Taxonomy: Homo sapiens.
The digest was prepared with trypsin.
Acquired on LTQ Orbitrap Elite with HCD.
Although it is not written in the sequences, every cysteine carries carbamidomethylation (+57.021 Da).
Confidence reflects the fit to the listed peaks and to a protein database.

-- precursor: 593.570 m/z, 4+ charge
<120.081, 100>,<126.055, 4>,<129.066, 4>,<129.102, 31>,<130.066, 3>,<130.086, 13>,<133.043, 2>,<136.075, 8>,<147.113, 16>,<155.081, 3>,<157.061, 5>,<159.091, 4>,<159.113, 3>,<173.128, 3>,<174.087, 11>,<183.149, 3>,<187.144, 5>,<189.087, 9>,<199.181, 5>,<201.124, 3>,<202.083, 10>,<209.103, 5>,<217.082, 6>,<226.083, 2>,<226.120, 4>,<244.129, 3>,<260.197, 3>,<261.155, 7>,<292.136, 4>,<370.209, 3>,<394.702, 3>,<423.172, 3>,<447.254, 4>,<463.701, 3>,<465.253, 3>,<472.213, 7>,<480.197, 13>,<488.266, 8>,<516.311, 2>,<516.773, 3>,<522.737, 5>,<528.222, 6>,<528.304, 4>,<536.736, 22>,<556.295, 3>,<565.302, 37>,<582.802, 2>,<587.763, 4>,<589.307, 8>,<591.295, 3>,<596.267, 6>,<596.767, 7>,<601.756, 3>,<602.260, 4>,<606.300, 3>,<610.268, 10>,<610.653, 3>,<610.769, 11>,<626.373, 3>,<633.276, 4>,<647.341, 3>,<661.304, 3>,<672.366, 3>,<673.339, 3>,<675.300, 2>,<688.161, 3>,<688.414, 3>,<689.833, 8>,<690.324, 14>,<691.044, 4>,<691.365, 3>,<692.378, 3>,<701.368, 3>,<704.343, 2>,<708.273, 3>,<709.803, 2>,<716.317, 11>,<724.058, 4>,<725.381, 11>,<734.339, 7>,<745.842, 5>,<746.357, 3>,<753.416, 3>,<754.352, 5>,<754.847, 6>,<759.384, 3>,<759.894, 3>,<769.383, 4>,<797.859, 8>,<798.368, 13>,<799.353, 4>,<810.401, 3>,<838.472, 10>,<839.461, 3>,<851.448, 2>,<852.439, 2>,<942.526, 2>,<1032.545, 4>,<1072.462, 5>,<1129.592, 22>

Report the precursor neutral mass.
From (m/z − 1.00728) × 4 we get 2370.251 Da.

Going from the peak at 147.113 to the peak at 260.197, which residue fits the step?
The distance between the peaks is 113.084, which fits the residue mass of leucine or isoleucine (L/I), 113.084.

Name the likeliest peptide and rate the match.
NSVGRWKEATIPGHLNSYTIK 0.99

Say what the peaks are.
147.113 [y1]; 260.197 [y2]; 725.381 [y6]; 838.472 [y7]; 488.266 [y8++]; 1032.545 [y9]; 516.773 [y9++]; 672.366 [y12++]; 691.044 [y18+++]; 724.058 [y19+++]; 202.083 [b2]; 1129.592 [b10]; 565.302 [b10++]; 129.102 [y1-H2O]; 130.086 [y1-NH3]; 556.295 [b10-H2O++]; 174.087 [a2]; 589.307 [precursor-NH3++++]; 226.120 [internal SVG-H2O]; 244.129 [internal SVG]; 528.304 [internal GRWK]; 606.300 [internal PGHLNS]; 136.075 [Imm-Y]; 159.091 [Imm-W]